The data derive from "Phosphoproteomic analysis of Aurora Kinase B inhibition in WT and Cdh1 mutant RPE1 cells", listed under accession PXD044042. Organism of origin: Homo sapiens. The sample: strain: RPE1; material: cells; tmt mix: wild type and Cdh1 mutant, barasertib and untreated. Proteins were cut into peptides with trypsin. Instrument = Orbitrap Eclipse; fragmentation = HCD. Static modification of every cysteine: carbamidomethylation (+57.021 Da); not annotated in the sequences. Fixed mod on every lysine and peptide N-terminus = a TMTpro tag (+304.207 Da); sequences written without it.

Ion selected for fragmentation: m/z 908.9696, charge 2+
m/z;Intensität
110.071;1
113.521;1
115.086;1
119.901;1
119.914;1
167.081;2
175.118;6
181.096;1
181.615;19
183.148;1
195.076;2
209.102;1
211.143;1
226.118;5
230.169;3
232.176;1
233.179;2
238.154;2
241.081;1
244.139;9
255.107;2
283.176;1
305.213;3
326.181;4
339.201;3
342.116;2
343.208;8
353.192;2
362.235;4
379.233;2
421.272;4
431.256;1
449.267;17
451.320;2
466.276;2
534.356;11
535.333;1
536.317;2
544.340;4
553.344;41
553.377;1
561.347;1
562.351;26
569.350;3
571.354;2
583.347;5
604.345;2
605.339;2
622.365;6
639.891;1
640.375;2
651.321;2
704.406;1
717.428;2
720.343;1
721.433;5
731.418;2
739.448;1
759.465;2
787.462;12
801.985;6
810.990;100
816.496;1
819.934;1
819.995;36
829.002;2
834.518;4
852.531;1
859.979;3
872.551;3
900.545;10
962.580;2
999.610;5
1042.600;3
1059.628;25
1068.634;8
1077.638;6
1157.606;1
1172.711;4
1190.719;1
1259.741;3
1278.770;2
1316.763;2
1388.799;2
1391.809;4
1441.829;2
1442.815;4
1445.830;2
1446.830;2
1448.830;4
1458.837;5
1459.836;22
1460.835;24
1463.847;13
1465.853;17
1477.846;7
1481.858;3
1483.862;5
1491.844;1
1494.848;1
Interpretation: GSLPQLVS[Phospho]PIVS[Phospho]R
Certainty: almost certain
Mods: phosphorylation on S8 and phosphorylation on S12
Monoisotopic mass: 1815.9222 Da
Precursor mass error: +1.4 ppm
Backbone bonds with an ion: 9 of 12
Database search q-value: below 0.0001
From protein: Multiple PDZ domain protein (MPDZ, O75970)
Location: 223-235
Protein's organism: Homo sapiens
Order not fixed by the main ion series: P4-Q5, P9-V11
Labelled peaks:
175.12  y1
244.14  y2-98
305.21  cleaved tag
339.20  LPQ internal
342.12  y2
343.21  y3-98
362.24  b1
421.27  a2
431.26  b2-18
449.27  b2
534.36  a3
544.34  b3-18
553.34  y5-98
562.35  b3
651.32  y5
720.34  y6-98
759.47  a5
787.46  b5
859.98  precursor-98^2
872.55  a6
900.55  b6
999.61  b7
1068.63  b8-98
1157.61  y10-98
1278.77  b10-98